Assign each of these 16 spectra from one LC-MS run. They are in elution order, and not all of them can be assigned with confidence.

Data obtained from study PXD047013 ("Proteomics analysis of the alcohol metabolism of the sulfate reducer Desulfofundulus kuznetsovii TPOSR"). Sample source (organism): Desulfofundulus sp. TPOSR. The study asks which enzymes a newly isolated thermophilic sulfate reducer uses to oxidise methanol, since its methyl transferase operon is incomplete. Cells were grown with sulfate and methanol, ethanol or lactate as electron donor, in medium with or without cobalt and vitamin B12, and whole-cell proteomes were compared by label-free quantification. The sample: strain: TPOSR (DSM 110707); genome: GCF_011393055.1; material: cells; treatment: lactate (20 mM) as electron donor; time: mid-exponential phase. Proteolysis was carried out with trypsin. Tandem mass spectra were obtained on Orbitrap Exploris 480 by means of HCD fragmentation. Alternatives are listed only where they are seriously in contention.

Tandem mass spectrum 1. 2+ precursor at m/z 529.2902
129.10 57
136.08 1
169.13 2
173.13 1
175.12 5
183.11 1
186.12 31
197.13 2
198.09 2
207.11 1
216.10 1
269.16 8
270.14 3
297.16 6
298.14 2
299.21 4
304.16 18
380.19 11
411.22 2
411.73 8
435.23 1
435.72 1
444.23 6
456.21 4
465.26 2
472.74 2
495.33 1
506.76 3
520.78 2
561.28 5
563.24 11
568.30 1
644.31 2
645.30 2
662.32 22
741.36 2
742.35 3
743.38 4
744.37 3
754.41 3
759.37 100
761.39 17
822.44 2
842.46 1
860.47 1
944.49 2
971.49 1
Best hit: LGKPVGSDER
Reliability: 0.99
Fragment ions: {"int. PV-CO": 169.13, "y1": 175.12, "int. GK": 186.12, "int. PV": 197.13, "b3": 299.21, "y2": 304.16, "y7++": 380.19, "y8-H2O++": 435.23, "y8-NH3++": 435.72, "y8++": 444.23, "int. PVGSD": 456.21, "y9++": 472.74, "b5": 495.33, "p-NH3++": 520.78, "y5": 563.24, "y6-H2O": 644.31, "y7-H2O": 741.36, "y7-NH3": 742.35, "b8": 754.41, "y7": 759.37, "y9": 944.49}

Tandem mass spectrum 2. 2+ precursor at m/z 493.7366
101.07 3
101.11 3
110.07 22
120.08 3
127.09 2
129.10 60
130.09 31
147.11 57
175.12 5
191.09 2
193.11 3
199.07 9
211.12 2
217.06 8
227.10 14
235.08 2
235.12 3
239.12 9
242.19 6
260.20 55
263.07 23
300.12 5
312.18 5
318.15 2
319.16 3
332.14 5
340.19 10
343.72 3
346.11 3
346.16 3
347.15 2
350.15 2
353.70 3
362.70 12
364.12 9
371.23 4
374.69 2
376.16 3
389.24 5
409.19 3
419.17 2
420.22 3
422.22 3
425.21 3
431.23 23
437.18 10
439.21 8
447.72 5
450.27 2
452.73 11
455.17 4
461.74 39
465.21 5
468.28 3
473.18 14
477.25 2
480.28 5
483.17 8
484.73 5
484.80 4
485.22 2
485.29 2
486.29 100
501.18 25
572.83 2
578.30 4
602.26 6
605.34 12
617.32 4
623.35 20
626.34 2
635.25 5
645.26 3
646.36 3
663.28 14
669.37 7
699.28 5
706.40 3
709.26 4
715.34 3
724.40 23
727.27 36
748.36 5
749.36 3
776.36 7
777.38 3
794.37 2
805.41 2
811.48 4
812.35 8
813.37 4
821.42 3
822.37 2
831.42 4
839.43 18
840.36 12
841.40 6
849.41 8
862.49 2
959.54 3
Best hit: M[Oxidation]DTHPEIK
Reliability: 0.99
Fragment ions: {"immonium K": 101.11, "immonium H": 110.07, "y1-H2O": 129.10, "y1-NH3": 130.09, "y1": 147.11, "b2-CH4SO": 199.07, "int. TH-CO": 211.12, "int. PE": 227.10, "a2": 235.08, "int. HP": 235.12, "int. TH": 239.12, "y2-H2O": 242.19, "y2": 260.20, "b2": 263.07, "b3-CH4SO": 300.12, "y5++": 312.18, "int. PEI": 340.19, "b3-H2O": 346.11, "y6-H2O++": 353.70, "y6++": 362.70, "b3": 364.12, "y3-H2O": 371.23, "y3": 389.24, "y7++": 420.22, "b4-CH4SO": 437.18, "p-CH4SO++": 461.74, "int. THPE": 465.21, "y4-H2O": 468.28, "a4": 473.18, "int. HPEI": 477.25, "b4-H2O": 483.17, "p-H2O++": 484.73, "p-NH3++": 485.22, "y4": 486.29, "b4": 501.18, "y5-H2O": 605.34, "y5": 623.35, "b6-CH4SO": 663.28, "a6": 699.28, "b6-H2O": 709.26, "y6": 724.40, "b6": 727.27, "b7-CH4SO": 776.36, "y7-H2O": 821.42, "y7": 839.43, "b7": 840.36}

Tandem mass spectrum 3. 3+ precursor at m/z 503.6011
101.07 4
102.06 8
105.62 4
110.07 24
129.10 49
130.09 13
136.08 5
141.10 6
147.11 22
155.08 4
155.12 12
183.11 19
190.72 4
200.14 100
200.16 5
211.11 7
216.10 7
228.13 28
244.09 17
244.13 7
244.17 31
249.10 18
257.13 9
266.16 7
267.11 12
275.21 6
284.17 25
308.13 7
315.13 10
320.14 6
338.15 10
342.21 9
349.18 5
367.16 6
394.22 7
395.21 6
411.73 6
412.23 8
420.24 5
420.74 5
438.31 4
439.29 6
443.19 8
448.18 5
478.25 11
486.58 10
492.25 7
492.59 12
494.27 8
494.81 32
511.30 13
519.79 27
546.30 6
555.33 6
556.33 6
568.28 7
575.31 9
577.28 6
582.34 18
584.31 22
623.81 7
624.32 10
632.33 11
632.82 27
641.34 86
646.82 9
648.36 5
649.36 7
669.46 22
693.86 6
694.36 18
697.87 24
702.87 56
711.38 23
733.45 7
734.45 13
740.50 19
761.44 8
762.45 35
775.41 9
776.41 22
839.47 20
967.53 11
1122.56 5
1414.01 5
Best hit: NLNEAQKEAVQHK
Reliability: 0.99
Fragment ions: {"immonium Q": 101.07, "immonium E": 102.06, "immonium H": 110.07, "y1-H2O": 129.10, "y1-NH3": 130.09, "y1": 147.11, "a2": 200.14, "b2-NH3": 211.11, "int. NE-CO": 216.10, "b2": 228.13, "int. NE": 244.09, "y2-H2O": 266.16, "y2": 284.17, "int. NEA": 315.13, "y3-H2O": 394.22, "y3-NH3": 395.21, "y7-NH3++": 411.73, "y3": 412.23, "y7++": 420.24, "int. NEAQ": 443.19, "y4-NH3": 494.27, "y4": 511.30, "y9++": 519.79, "y10-H2O++": 575.31, "y5": 582.34, "y10++": 584.31, "y11-H2O++": 632.33, "y11-NH3++": 632.82, "y11++": 641.34, "y6-NH3": 694.36, "y12++": 697.87, "y6": 711.38, "y7": 839.47, "y8": 967.53}

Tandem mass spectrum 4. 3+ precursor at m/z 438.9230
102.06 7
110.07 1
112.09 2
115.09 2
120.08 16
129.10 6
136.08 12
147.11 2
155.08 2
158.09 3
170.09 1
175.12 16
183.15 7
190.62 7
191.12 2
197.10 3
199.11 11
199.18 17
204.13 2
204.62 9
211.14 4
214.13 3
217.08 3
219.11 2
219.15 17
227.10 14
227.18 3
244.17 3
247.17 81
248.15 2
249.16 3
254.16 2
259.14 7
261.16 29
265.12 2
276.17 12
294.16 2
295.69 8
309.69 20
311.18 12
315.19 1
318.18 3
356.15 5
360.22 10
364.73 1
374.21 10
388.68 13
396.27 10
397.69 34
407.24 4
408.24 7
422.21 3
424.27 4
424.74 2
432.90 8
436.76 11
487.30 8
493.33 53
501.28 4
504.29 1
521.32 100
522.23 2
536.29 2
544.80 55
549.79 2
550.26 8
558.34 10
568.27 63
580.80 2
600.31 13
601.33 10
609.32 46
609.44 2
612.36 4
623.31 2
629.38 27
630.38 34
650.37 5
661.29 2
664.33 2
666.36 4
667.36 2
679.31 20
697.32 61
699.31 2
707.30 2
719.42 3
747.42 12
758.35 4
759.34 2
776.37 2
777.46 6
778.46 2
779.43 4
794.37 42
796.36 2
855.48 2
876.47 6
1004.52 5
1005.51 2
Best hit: LISEGSVGAGLRR
Reliability: 0.90
Fragment ions: {"immonium E": 102.06, "immonium R-NH3": 112.09, "y1-NH3": 158.09, "y1": 175.12, "a2": 199.18, "b2": 227.18, "y6++": 315.19, "y7++": 364.73, "y9++": 436.76, "y10++": 501.28, "y11++": 544.80, "y12++": 601.33, "y6-NH3": 612.36, "y9-NH3": 855.48}

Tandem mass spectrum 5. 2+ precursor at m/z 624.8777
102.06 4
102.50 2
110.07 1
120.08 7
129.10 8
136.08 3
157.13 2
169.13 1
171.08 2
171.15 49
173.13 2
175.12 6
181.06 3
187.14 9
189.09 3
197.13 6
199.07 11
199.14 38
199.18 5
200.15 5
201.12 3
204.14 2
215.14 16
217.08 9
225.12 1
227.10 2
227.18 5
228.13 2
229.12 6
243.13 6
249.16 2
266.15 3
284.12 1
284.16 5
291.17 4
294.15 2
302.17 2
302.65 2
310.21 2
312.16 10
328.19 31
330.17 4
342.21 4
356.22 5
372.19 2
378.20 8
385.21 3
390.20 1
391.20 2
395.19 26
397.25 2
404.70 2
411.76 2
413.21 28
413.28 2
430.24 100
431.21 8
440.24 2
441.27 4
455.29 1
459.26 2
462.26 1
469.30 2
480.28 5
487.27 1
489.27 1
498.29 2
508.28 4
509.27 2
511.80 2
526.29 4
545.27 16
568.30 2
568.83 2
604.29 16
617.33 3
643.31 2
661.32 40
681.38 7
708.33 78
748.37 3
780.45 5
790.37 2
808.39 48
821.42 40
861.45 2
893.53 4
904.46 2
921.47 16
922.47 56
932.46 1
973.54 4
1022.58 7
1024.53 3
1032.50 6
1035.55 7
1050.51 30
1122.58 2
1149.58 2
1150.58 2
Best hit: ILELVLQHGAR
Reliability: 0.90
Fragment ions: {"immonium E": 102.06, "immonium H": 110.07, "y1": 175.12, "a2": 199.18, "b2": 227.18, "b3": 356.22, "y4": 440.24, "b4": 469.30, "y9++": 511.80, "y5": 568.30, "y6": 681.38, "y7": 780.45, "y8": 893.53, "y9": 1022.58}
Further peaks fit a co-eluting peptide: VVEIFGPESSGK, charge 2, m/z 624.83; its peaks: b2 199.14, y2 204.14, y3 291.17, b3 328.19, y4 378.20, b4 441.27, y6 604.29, y7 661.32, y8 808.39, y9 921.47, y10 1050.51

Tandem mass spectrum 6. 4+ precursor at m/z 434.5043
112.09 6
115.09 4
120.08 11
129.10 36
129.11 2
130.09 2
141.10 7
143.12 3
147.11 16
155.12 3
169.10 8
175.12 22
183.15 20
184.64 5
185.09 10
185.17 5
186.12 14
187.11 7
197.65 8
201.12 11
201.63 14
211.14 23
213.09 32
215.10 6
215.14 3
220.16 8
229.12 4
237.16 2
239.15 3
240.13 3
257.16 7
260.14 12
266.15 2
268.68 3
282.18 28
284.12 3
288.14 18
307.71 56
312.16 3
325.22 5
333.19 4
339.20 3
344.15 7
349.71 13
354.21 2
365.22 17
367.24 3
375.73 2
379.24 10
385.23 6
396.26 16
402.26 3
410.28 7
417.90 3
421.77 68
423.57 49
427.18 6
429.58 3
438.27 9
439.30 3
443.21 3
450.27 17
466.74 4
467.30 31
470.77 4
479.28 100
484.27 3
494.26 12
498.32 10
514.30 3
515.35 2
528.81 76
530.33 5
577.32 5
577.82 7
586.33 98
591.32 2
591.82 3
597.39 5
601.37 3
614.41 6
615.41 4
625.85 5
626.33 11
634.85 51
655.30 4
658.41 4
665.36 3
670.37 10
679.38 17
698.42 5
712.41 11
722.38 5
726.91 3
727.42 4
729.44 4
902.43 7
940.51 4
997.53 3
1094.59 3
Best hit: GKPLAPDVDLDVLARR
Reliability: 0.98
Fragment ions: {"immonium R-NH3": 112.09, "immonium R": 129.11, "b2-NH3": 169.10, "y1": 175.12, "int. PL-CO": 183.15, "int. PD-CO": 185.09, "b2": 186.12, "int. DV-CO": 187.11, "int. DL-CO": 201.12, "y3++": 201.63, "int. PL": 211.14, "int. PD": 213.09, "int. DV": 215.10, "int. DL": 229.12, "b3-NH3": 266.15, "int. PLA": 282.18, "int. APD": 284.12, "y5++": 307.71, "int. PDV": 312.16, "int. DLD": 344.15, "y6++": 365.22, "b4-NH3": 379.24, "y3-NH3": 385.23, "b4": 396.26, "y3": 402.26, "int. KPLA": 410.28, "y7++": 421.77, "y11+++": 423.57, "int. PDVD": 427.18, "a5": 439.30, "int. DVDL": 443.21, "b5-NH3": 450.27, "b5": 467.30, "y8-NH3++": 470.77, "y8++": 479.28, "int. PLAPD": 494.26, "y4-NH3": 498.32, "y4": 515.35, "y9++": 528.81, "y10-H2O++": 577.32, "y10-NH3++": 577.82, "y10++": 586.33, "y5-NH3": 597.39, "y5": 614.41, "y11-H2O++": 625.85, "y11-NH3++": 626.33, "y11++": 634.85, "int. PDVDLD": 655.30, "y12++": 670.37, "b7": 679.38, "y6-NH3": 712.41, "y13++": 726.91, "y13++ M+1": 727.42, "y6": 729.44}

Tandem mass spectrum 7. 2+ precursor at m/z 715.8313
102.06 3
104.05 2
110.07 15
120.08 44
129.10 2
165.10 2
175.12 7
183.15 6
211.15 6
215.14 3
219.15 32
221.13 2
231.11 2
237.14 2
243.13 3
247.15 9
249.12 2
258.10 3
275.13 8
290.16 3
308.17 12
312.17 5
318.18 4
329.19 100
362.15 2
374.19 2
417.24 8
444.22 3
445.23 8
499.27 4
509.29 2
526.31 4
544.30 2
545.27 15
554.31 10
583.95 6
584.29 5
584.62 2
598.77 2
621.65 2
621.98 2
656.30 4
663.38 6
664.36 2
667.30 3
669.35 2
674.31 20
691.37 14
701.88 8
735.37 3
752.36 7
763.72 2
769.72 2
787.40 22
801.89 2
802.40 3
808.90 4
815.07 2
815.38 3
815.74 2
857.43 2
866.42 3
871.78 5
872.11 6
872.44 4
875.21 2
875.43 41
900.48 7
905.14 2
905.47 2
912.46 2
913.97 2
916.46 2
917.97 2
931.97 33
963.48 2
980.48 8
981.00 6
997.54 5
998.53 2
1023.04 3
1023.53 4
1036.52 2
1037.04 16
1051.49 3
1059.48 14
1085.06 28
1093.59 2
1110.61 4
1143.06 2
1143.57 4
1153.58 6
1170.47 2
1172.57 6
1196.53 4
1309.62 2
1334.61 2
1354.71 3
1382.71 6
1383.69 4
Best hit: FTMANMAIEM[Oxidation]GAK
Reliability: 0.80
Not ruled out: FTMANM[Oxidation]AIEMGAK (confidence 0.10)
These differ only in where the modification sits.
Fragment ions (top candidate): {"immonium E": 102.06, "immonium M": 104.05, "immonium F": 120.08, "y1-H2O": 129.10, "a2": 221.13, "b2-H2O": 231.11, "b2": 249.12, "b3-H2O": 362.15, "y7": 735.37, "y8": 866.42, "y9-CH4SO": 916.46, "y10": 1051.49}

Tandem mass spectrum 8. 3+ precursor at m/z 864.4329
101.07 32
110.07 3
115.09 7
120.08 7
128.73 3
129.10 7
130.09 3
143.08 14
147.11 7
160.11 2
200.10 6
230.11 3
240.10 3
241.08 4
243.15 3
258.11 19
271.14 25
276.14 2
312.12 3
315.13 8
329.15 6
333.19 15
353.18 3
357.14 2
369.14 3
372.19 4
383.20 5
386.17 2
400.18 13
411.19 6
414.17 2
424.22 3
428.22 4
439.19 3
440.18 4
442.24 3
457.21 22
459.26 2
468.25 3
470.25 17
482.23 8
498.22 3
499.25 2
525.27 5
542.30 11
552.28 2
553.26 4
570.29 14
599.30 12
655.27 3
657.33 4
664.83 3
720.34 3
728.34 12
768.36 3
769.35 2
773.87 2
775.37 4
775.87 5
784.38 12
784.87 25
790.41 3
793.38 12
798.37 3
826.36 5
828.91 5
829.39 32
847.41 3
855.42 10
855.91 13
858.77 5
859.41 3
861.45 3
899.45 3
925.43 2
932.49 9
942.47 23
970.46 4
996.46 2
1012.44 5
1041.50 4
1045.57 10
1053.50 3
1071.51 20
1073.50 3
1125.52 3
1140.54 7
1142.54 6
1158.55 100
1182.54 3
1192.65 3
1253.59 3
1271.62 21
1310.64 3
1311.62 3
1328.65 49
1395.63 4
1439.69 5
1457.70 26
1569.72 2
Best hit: KAGYEQIAAIFQETADNEKEHAK
Reliability: 0.90
Fragment ions: {"immonium Q": 101.07, "immonium H": 110.07, "b3-H2O++": 120.08, "y1-H2O": 129.10, "y1-NH3": 130.09, "y1": 147.11, "y7++": 428.22, "y13++": 773.87, "b7": 790.41, "p-NH3+++": 858.77, "b8": 861.45, "b9": 932.49, "y8": 970.46, "y9": 1041.50, "b10": 1045.57, "y10-NH3": 1125.52, "y10": 1142.54, "b11": 1192.65, "y11-H2O": 1253.59}

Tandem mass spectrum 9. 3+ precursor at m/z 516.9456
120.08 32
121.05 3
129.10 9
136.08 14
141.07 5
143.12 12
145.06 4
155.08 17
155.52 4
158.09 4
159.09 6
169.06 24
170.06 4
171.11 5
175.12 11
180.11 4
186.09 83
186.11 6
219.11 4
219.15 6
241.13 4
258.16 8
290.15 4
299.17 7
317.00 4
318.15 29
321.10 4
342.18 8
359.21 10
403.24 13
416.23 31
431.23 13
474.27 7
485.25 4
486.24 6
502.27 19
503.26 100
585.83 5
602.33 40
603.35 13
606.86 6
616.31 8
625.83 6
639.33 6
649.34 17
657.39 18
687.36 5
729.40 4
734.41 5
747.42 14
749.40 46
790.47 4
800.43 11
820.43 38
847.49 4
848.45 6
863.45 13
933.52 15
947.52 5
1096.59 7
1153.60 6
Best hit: GQIPGYLAFVSGPSR
Reliability: 0.99
Fragment ions: {"immonium F": 120.08, "immonium Y": 136.08, "int. SG": 145.06, "int. PG": 155.08, "a2": 158.09, "b2-NH3": 169.06, "y1": 175.12, "y3++": 180.11, "b2": 186.09, "int. AF": 219.11, "b3": 299.17, "int. PGY": 318.15, "y3-NH3": 342.18, "y3": 359.21, "y4": 416.23, "int. IPGY": 431.23, "y5-H2O": 485.25, "int. PGYLA": 502.27, "y5": 503.26, "y6": 602.33, "b6": 616.31, "y12++": 625.83, "int. PGYLAF": 649.34, "b7": 729.40, "y7": 749.40, "b8": 800.43, "y8": 820.43, "y9": 933.52, "y10": 1096.59, "y11": 1153.60}

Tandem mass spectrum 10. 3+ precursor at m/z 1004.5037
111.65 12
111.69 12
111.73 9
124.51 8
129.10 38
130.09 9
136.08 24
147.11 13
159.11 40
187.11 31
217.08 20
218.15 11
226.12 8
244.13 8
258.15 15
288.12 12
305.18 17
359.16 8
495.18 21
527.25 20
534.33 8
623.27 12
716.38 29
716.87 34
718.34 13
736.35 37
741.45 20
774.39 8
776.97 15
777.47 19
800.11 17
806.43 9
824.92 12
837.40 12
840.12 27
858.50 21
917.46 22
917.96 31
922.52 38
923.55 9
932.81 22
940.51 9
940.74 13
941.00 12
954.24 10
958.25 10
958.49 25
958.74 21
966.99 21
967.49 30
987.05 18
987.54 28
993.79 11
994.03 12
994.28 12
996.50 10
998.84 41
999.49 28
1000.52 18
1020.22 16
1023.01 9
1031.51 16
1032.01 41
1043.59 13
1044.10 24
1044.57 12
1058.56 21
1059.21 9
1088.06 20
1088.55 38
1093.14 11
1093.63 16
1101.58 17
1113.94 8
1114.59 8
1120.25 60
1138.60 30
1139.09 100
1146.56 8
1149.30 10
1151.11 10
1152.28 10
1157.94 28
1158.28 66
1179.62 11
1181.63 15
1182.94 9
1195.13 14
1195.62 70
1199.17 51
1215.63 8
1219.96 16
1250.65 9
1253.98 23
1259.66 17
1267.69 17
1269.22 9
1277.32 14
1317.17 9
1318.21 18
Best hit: TDYDKLTLEVWTDGSIRPDEATSLSAK
Reliability: 0.99
Fragment ions: {"y1-H2O": 129.10, "y1-NH3": 130.09, "immonium Y": 136.08, "y1": 147.11, "b2": 217.08, "y2": 218.15, "y3": 305.18, "b4": 495.18, "b5": 623.27, "y14++": 716.38, "b6-H2O": 718.34, "b6": 736.35, "y8": 806.43, "b7": 837.40, "y17++": 917.46, "y17++ M+1": 917.96, "y18++": 966.99, "y18++ M+1": 967.49, "p-NH3+++": 998.84, "y19-NH3++": 1023.01, "y19++": 1031.51, "y20++": 1088.06, "y22++": 1195.13, "y23-NH3++": 1250.65}

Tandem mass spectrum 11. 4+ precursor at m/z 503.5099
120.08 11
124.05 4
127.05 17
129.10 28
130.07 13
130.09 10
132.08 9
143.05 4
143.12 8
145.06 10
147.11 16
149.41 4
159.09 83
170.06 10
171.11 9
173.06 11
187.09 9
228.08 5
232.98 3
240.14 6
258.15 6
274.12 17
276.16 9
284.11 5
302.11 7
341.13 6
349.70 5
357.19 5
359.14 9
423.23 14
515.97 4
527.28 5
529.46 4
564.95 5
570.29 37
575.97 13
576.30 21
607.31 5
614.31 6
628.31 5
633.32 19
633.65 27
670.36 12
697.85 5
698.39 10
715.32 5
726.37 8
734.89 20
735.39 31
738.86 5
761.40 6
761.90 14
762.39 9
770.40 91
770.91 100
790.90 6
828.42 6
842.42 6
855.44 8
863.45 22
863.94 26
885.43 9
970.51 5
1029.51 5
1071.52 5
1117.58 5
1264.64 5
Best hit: LGDWAERIGWEKFFEK
Reliability: 0.99
Fragment ions: {"immonium F": 120.08, "y1-H2O": 129.10, "y2-NH3++": 130.07, "y1-NH3": 130.09, "a2": 143.12, "int. GD-CO": 145.06, "y1": 147.11, "immonium W": 159.09, "b2": 171.11, "int. GD": 173.06, "a3": 258.15, "int. DW-CO": 274.12, "y2": 276.16, "int. DW": 302.11, "y5++": 349.70, "int. AER": 357.19, "int. GDW": 359.14, "y3": 423.23, "y4": 570.29, "y13+++": 575.97, "y13+++ M+1": 576.30, "y14+++": 614.31, "y15+++": 633.32, "y15+++ M+1": 633.65, "y10++": 670.36, "y5": 698.39, "y11-NH3++": 726.37, "y11++": 734.89, "y11++ M+1": 735.39, "y12-H2O++": 761.40, "y12++": 770.40, "y12++ M+1": 770.91, "y13++": 863.45, "y13++ M+1": 863.94}

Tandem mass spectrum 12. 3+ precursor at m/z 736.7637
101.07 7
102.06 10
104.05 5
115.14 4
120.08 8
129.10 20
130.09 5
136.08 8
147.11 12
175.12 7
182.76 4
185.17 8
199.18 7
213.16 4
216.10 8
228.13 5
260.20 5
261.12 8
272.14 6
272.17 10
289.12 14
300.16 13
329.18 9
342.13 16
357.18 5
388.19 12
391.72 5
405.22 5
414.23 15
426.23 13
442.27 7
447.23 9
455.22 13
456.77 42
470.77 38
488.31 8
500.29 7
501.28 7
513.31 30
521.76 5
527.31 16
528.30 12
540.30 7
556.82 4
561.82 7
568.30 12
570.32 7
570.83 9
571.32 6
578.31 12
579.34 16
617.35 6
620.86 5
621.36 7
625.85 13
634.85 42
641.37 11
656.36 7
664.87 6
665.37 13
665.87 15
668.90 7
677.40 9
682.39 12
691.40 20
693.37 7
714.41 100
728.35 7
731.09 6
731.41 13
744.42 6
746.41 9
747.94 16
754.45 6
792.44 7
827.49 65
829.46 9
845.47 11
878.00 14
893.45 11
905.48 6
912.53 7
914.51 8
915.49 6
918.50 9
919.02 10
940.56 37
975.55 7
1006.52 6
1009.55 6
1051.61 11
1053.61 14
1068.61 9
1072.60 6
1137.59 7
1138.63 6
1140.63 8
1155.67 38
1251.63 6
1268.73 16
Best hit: RDQKIGEILSQILPEDLLK
Reliability: 0.99
Fragment ions: {"immonium Q": 101.07, "immonium E": 102.06, "y1-H2O": 129.10, "y1-NH3": 130.09, "y1": 147.11, "int. SQ": 216.10, "y2": 260.20, "b2": 272.14, "int. IGE": 300.16, "int. LSQ": 329.18, "int. PED": 342.13, "b7-H2O++": 405.22, "b7++": 414.23, "int. ILSQ": 442.27, "int. LPED": 455.22, "b8++": 470.77, "y4": 488.31, "b9++": 527.31, "b4": 528.30, "b10-H2O++": 561.82, "int. PEDLL": 568.30, "b10++": 570.83, "y5": 617.35, "b11-H2O++": 625.85, "b11++": 634.85, "b5": 641.37, "b12-H2O++": 682.39, "b12++": 691.40, "y6": 714.41, "p-NH3+++": 731.09, "b13++": 747.94, "y7": 827.49, "b16++": 918.50, "y8": 940.56, "y9-NH3": 1051.61, "b9": 1053.61, "y9": 1068.61, "y10-NH3": 1138.63, "b10": 1140.63, "y10": 1155.67, "y11": 1268.73}
Further peaks fit a co-eluting peptide: RPEPNVAEIMNIVGDIEGKK, charge 3, m/z 737.06; its peaks: b6 693.37, y7 746.41, y8 845.47, b8 893.45, y10 1072.60, b11 1251.63

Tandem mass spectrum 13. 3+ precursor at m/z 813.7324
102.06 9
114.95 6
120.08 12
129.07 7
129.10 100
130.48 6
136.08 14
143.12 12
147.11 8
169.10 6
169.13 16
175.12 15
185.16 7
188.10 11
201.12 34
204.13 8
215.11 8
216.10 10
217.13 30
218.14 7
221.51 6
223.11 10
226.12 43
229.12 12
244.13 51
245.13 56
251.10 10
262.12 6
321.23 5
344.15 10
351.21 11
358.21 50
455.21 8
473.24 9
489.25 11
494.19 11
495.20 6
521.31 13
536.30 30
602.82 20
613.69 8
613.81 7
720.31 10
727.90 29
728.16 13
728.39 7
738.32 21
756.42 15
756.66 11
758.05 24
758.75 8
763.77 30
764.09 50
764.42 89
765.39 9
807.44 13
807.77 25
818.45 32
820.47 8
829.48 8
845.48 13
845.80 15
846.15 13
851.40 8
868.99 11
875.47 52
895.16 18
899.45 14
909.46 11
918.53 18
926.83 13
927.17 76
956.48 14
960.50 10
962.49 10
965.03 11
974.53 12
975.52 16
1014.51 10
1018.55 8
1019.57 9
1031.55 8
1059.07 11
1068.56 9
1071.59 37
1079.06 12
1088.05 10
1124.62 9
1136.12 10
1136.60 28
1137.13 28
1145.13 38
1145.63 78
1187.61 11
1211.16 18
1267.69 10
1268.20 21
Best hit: NTYDMIIVDSTDPVGPAEGLFGK
Reliability: 0.99
Fragment ions: {"immonium E": 102.06, "immonium F": 120.08, "y1-H2O": 129.10, "immonium Y": 136.08, "y1": 147.11, "a2": 188.10, "y2": 204.13, "b2": 216.10, "y3": 351.21, "b4": 494.19, "y5": 521.31, "y11++": 536.30, "b6-H2O": 720.31, "b6": 738.32, "y8": 818.45, "b7": 851.40, "y9": 875.47, "y10": 974.53, "y11": 1071.59}

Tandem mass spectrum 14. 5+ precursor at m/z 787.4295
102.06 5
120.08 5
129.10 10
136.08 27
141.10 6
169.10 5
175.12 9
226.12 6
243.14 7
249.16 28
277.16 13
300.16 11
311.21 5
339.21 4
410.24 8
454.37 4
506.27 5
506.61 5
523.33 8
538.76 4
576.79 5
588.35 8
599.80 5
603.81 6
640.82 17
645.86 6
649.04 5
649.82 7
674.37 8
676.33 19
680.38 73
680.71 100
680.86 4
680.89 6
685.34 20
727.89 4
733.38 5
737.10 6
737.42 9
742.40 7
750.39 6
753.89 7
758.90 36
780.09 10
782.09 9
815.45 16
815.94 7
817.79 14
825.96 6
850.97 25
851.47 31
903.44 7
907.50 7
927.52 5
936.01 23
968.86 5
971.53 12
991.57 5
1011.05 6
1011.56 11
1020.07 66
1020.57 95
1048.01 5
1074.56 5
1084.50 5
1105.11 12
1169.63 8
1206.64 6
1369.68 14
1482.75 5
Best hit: YLTAGESHGPALTAIIEGLPAGLALPEDYVNRQLARR
Reliability: 0.90
Fragment ions: {"immonium E": 102.06, "immonium Y": 136.08, "int. PA-CO": 141.10, "int. PA": 169.10, "y1": 175.12, "int. GPA": 226.12, "a2": 249.16, "b2": 277.16, "int. IEG": 300.16, "int. PAGLA": 410.24, "y12+++": 506.27, "y12+++ M+1": 506.61, "int. PAGLAL": 523.33, "y9++": 588.35, "b13-H2O++": 640.82, "y10++": 645.86, "b13++": 649.82, "b14-H2O++": 676.33, "y18+++": 680.38, "y18+++ M+1": 680.71, "b14++": 685.34, "y12-NH3++": 750.39, "y12++": 758.90, "y21+++": 780.09, "y13++": 815.45, "y22+++": 817.79, "y14++": 850.97, "y14++ M+1": 851.47, "y15++": 907.50, "y16-NH3++": 927.52, "y16++": 936.01, "y17++": 971.53, "y18-H2O++": 1011.05, "y18-NH3++": 1011.56, "y18++": 1020.07, "y18++ M+1": 1020.57, "b11": 1084.50, "y20++": 1105.11, "y21++": 1169.63, "b14": 1369.68, "b15": 1482.75}

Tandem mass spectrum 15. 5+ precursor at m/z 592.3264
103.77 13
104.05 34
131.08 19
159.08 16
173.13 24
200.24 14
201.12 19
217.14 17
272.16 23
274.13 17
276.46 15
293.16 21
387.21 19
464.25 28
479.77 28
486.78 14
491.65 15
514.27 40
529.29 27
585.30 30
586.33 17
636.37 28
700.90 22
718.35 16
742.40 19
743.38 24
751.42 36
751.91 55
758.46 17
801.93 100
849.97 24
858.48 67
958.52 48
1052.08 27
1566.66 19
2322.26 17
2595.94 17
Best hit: SALQNAASIAAMILTTETLVAEKPEKEK
Reliability: 0.90
Fragment ions: {"immonium M": 104.05, "a2": 131.08, "b2": 159.08, "int. SI-CO": 173.13, "int. SI": 201.12, "b3": 272.16, "int. AAM": 274.13, "int. IAAM": 387.21, "y8++": 479.77, "b5": 514.27, "b6": 585.30, "y11++": 636.37, "y12++": 700.90, "y13-H2O++": 742.40, "b8": 743.38, "y13++": 751.42, "y13++ M+1": 751.91, "y6": 758.46, "y14++": 801.93, "y15-NH3++": 849.97, "y15++": 858.48, "y8": 958.52}

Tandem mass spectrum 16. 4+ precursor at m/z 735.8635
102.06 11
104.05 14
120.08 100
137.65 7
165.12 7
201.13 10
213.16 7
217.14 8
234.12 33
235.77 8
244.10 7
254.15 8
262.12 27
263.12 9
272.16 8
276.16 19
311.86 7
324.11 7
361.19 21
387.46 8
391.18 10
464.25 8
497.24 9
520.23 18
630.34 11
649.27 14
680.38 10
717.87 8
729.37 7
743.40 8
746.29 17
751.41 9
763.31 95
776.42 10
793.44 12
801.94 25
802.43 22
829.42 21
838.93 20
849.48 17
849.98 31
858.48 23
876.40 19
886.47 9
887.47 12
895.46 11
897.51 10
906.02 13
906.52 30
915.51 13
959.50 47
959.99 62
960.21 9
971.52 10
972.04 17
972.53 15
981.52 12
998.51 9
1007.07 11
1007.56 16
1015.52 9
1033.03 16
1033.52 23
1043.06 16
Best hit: NFVETEDKLIHTFTLEFLNEEDEK
Reliability: 0.90
Fragment ions: {"immonium E": 102.06, "immonium F": 120.08, "a2": 234.12, "b2": 262.12, "y2": 276.16, "b3": 361.19, "y3": 391.18, "y4": 520.23, "y5": 649.27, "y6-NH3": 746.29, "y6": 763.31, "b14-H2O++": 829.42, "y7": 876.40, "b16++": 959.50, "b17++": 1033.03}